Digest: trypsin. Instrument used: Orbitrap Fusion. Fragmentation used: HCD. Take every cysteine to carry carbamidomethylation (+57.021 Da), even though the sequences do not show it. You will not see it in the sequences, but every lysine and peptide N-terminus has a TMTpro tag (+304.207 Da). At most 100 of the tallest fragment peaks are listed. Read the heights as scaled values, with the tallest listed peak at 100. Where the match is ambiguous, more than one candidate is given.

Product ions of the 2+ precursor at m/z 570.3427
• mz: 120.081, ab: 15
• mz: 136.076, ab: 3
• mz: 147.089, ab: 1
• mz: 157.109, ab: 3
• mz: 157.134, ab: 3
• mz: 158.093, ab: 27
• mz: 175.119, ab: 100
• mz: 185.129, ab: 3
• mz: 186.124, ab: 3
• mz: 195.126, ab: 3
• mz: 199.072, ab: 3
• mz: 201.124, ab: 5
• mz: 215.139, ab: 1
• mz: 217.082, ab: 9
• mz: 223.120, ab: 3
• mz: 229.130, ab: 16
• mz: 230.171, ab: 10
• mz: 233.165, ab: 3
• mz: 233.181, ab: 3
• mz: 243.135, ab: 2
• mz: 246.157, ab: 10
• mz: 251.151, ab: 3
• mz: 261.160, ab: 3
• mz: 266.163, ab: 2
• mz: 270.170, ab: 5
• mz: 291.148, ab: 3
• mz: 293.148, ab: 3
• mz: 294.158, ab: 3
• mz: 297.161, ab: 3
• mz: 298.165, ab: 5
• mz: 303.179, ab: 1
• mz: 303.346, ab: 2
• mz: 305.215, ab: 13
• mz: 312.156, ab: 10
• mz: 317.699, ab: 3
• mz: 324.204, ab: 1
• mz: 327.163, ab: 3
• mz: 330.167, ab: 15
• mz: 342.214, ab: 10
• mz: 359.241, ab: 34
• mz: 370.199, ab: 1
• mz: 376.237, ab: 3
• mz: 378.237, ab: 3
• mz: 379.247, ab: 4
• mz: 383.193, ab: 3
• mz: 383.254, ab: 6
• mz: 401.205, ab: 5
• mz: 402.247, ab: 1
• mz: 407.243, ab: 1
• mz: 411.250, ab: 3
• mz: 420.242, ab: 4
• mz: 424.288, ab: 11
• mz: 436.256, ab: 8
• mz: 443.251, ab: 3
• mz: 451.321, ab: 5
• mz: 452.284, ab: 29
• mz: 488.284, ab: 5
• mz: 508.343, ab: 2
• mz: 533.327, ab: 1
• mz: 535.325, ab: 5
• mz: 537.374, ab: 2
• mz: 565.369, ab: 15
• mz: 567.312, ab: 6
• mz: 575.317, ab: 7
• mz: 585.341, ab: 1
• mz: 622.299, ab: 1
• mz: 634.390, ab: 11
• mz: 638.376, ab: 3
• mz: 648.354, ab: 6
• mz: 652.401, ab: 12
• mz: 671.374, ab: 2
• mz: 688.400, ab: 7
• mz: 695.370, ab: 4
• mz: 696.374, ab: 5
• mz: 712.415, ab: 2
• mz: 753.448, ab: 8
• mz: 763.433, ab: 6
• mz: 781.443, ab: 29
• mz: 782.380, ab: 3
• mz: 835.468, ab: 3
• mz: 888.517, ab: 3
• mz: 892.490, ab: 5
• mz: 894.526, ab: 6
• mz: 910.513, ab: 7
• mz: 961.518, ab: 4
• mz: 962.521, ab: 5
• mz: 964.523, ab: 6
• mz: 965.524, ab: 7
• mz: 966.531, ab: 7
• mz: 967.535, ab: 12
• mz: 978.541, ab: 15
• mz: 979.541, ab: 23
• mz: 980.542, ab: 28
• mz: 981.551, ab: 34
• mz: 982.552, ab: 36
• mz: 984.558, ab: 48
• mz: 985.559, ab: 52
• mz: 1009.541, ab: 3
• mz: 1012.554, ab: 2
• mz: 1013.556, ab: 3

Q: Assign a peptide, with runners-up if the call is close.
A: FISELAR, very strong

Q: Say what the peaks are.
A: 175.119 -> y1, 359.241 -> y3, 781.443 -> b4, 452.284 -> b1, 158.093 -> y1-NH3, 229.130 -> y2-NH3, 330.167 -> int ISE, 565.369 -> b2, 120.081 -> immonium F, 305.215 -> tag ion, 652.401 -> b3, 634.390 -> b3-H2O, 424.288 -> a1, 342.214 -> y3-NH3, 246.157 -> y2, 312.156 -> int ISE-H2O, 753.448 -> a4, 688.400 -> y6, 575.317 -> y5, 763.433 -> b4-H2O, 894.526 -> b5, 488.284 -> y4, 401.205 -> int SELA, 157.109 -> y1-H2O, 443.251 -> int ISEL, 671.374 -> y6-NH3, 537.374 -> a2